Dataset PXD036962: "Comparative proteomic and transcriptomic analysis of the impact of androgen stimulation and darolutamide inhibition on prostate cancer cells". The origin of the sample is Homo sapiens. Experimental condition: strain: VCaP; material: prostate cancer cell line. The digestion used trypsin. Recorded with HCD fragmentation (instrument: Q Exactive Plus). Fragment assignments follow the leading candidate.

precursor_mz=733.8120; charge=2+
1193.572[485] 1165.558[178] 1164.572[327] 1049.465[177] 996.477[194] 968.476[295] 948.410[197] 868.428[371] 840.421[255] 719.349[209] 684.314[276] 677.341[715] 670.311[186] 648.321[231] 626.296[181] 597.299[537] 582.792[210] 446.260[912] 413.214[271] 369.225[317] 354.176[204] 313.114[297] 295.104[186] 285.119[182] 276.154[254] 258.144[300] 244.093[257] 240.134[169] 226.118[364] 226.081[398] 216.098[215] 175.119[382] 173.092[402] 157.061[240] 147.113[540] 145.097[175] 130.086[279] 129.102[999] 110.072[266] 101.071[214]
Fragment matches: 147.113 y1 | 446.260 y4 | 648.321 y6 | 719.349 y7 | 948.410 y9 | 1049.465 y10 | 157.061 b2 | 244.093 b3 | 129.102 y1-H2O | 130.086 y1-NH3 | 226.081 b3-H2O | 313.114 b4-H2O | 216.098 a3
Interpretation: (+27.99)-GASSSTNDASDPTTK - 85% / another sequence or form - 15%
Molecular formula: C56H91N17O29
Error: -5.1 ppm
Bonds covered: 8 of 14
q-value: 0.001
Protein: Carboxypeptidase D (CPD, O75976)
Residues: 886-900
Stretches of unproven order: G1-A2, N7-D8, S10-D11, P12-T14